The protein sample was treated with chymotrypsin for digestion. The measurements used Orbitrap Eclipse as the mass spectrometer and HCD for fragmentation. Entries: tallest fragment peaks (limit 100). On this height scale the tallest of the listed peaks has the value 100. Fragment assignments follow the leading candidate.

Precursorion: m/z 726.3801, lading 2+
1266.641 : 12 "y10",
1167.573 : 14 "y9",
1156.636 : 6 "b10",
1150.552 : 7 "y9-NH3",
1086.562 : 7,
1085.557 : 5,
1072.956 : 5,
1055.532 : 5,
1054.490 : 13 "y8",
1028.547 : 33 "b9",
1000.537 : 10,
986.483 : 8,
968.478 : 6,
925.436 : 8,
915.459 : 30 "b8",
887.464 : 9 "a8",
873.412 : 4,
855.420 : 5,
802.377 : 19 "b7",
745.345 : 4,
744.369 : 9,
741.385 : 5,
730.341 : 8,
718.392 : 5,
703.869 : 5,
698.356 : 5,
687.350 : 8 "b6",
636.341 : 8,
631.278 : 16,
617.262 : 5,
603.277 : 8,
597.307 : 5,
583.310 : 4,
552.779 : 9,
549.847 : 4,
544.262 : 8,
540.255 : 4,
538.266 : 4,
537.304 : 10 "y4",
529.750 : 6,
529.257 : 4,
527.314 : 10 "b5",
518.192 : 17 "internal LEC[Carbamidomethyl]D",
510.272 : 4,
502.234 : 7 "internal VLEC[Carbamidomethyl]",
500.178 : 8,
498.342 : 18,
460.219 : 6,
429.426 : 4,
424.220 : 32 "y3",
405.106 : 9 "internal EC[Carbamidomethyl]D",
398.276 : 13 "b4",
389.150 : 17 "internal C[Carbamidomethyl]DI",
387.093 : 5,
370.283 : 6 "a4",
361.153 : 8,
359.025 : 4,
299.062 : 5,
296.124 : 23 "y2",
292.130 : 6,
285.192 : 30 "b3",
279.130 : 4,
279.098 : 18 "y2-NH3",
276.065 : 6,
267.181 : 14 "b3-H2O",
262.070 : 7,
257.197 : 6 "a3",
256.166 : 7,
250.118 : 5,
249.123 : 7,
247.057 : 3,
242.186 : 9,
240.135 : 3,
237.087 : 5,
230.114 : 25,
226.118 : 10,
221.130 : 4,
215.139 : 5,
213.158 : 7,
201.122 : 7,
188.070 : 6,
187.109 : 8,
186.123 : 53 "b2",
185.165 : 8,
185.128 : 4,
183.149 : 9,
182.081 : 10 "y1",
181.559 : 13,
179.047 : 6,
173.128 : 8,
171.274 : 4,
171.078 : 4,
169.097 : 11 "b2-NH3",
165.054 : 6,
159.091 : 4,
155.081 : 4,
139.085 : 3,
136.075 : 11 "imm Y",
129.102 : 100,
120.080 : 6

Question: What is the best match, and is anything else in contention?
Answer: GKVLEC[Carbamidomethyl]DIIKNY
Reliability: 0.99

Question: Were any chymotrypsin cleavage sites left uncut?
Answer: It contains 1, located after L4.